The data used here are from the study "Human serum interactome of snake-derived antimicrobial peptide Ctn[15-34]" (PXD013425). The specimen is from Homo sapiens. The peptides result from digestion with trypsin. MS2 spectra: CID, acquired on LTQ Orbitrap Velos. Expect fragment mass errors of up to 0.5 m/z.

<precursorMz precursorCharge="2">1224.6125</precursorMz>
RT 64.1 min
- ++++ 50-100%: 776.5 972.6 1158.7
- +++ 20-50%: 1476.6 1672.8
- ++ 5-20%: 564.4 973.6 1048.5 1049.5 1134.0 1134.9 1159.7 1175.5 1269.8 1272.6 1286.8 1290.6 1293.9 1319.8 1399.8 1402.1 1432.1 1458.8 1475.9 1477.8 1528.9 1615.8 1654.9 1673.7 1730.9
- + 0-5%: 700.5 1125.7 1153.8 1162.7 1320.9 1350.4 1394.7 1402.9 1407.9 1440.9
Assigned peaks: 564.4 = y4 | 776.5 = y6 | 972.6 = y8 | 973.6 = y8 13C | 1049.5 = b9 | 1158.7 = y9 | 1159.7 = y9 13C | 1162.7 = b10 | 1269.8 = y10-NH3 | 1272.6 = b11-H2O | 1286.8 = y10 | 1290.6 = b11 | 1399.8 = y11 | 1458.8 = b12-H2O | 1476.6 = b12 | 1477.8 = b12 13C | 1528.9 = y12 | 1615.8 = y13 | 1654.9 = b14-H2O | 1672.8 = b14 | 1673.7 = b14 13C | 1730.9 = y14
Likeliest peptide: TIDQM[Oxidation]LN[Deamidated]SELQWPVPDIYLR (confidence 0.85)
Modifications: oxidation on M5 and deamidation on N7
Mass error: +2.5 ppm
Intensity explained: 82%
Backbone bonds with an ion: 9 of 19
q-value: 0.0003
Species: Homo sapiens
Measured neutral mass: 2447.210 Da
Stretches of unproven order: T1-L6, P13-V14, P15-D16, I17-R20